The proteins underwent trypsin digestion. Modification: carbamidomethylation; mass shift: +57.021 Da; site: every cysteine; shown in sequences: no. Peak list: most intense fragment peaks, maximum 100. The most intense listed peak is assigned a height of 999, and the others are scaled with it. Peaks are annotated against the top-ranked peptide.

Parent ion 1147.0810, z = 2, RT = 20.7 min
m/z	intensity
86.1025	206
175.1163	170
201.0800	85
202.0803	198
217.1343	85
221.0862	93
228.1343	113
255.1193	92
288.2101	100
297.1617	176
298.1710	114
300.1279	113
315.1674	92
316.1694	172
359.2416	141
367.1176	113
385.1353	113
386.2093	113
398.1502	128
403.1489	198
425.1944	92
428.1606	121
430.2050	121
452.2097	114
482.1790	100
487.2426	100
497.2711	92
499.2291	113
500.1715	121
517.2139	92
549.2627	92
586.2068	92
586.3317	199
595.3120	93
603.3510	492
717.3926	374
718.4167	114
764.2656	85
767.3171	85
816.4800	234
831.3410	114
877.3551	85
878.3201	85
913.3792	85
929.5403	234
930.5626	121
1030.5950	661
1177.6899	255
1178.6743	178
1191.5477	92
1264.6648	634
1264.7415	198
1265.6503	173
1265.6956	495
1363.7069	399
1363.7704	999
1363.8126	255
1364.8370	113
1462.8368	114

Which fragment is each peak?
175.1163 y1 +R
359.2416 y3 +AL
603.3510 y5 +PF
717.3926 y6 +N
816.4800 y7 +V
929.5403 y8 +L
1030.5950 y9 +T
1177.6899 y10 +F
1363.7704 y12 +VS
1462.8368 y13 +V
228.1343 b2 +LN
315.1674 b3 +S
386.2093 b4 +A
831.3410 b8
586.3317 y5-NH3
913.3792 b9-NH3
202.0803 internal NS
430.2050 internal NPFA

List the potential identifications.
LNSAEDNSVVSFTLVNPFALR
Confidence: almost certain, 99%
Alternatives: -